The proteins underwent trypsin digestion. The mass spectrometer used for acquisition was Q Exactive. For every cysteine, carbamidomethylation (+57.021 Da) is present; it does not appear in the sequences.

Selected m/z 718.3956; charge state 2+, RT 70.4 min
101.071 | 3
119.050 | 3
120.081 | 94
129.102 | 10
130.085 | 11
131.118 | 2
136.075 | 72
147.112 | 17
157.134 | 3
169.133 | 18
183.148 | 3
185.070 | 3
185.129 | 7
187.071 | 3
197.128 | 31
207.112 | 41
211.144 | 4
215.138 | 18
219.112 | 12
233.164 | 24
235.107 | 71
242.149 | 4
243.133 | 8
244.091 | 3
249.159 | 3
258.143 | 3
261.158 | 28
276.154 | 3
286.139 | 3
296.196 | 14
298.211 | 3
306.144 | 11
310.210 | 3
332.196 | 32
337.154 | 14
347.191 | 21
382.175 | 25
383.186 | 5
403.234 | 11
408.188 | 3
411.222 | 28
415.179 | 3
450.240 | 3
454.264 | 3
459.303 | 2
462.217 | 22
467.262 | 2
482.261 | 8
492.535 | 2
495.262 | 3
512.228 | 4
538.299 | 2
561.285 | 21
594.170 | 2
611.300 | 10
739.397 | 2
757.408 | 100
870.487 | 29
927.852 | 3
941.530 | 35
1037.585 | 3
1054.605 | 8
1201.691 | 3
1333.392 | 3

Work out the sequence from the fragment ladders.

Precursor record: m/z 718.3956 | charge 2+ | neutral mass 1434.777 Da.

We read the y series from the C-terminus, starting from water plus a proton (19.018):
y1 147.112: +128.094 = K
y2 276.154: +129.042 = E
y3 347.191: +71.037 = A
y4 462.217: +115.026 = D
y5 561.285: +99.068 = V
y7 757.408: +196.123 = a gap that fits P + V (order open)
y8 870.487: +113.079 = L/I
y9 941.530: +71.043 = A
y10 1054.605: +113.075 = L/I
y11 1201.691: +147.086 = F
Remainder from the last y ion to MH+: 234.09 = a gap that fits A + Y, or F + S, or H + P (order open)

The b series is read from the N-terminus and starts from a proton (1.007):
b2 235.107: +234.100 = a gap that fits A + Y, or F + S, or H + P (order open)
b3 382.175: +147.068 = F
b4 495.262: +113.087 = L/I

Partial sequence: [234.100]FLAL[196.123]VDAEK. Each L may be isoleucine.

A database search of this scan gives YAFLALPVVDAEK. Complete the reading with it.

YA accounts for the 234.100 gap (calc. 234.100).
PV accounts for the 196.123 gap (calc. 196.121).
Total: 1434.776 Da calculated, 1434.777 Da from the precursor.

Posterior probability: 0.99
Peak annotations: y1+ +K = 147.112, y2+ +E = 276.154, y3+ +A = 347.191, y4+ +D = 462.217, y5+ +V = 561.285, y7+ +PV = 757.408, y8+ +L = 870.487, y9+ +A = 941.530, y10+ +L = 1054.605, y11+ +F = 1201.691, b2+ +YA = 235.107, b3+ +F = 382.175, b4+ +L = 495.262, y1-H2O+ = 129.102, y1-NH3+ = 130.085, y2-H2O+ = 258.143, y7-H2O+ = 739.397, y10-NH3+ = 1037.585, a2+ = 207.112, a4+ = 467.262, internal-LA-CO = 157.134, internal-PV-CO = 169.133, internal-LP-CO = 183.148, internal-LA = 185.129, internal-DA = 187.071, internal-PV = 197.128, internal-LP = 211.144, internal-AF = 219.112, internal-FL-CO = 233.164, internal-FL = 261.158, internal-VDA = 286.139, internal-PVV = 296.196, internal-LAL = 298.211, internal-LPV = 310.210, internal-AFL = 332.196, internal-AFLA = 403.234, internal-PVVD = 411.222, internal-VDAE = 415.179, internal-PVVDA = 482.261, internal-PVVDAE = 611.300, Imm-F = 120.081, Imm-Y = 136.075